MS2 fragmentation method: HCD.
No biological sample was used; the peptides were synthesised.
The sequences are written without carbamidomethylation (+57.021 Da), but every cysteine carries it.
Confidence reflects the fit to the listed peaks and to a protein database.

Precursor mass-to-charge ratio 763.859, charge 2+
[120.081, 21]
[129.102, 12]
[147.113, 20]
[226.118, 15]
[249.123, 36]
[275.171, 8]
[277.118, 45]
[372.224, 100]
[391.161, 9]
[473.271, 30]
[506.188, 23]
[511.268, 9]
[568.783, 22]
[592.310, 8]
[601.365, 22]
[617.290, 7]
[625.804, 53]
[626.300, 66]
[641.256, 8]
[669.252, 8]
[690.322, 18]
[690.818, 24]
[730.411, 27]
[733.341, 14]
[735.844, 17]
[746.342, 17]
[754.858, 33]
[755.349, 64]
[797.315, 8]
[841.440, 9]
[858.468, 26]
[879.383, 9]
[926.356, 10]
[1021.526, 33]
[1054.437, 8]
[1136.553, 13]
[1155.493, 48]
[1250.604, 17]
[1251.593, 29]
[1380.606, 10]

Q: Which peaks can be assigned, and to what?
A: y(1) +K = 147.113, y(2) +Q = 275.171, y(3) +P = 372.224, y(4) +T = 473.271, y(5) +K = 601.365, y(6) +E = 730.411, y(7) +Q = 858.468, y(8) +Y = 1021.526, y(8)^2+ = 511.268, y(9) +D = 1136.553, y(9)^2+ = 568.783, y(10) +N = 1250.604, y(10)^2+ = 625.804, y(11)^2+ +E = 690.322, b(2) +FE = 277.118, b(3) +N = 391.161, b(4) +D = 506.188, b(5) +Y = 669.252, b(6) +Q = 797.315, b(7) +E = 926.356, b(8) +K = 1054.437, b(9) +T = 1155.493, b(11) +PQ = 1380.606, y(1)-18 = 129.102, y(7)-17 = 841.440, y(10)-17^2+ = 617.290, a(2) = 249.123, a(5) = 641.256, p-18^2+ = 754.858, p-17^2+ = 755.349, PQ internal = 226.118, immonium F = 120.081, y(10)^2+ isotope = 626.300, y(11)^2+ isotope = 690.818

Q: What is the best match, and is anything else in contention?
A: FENDYQEKTPQK [0.99]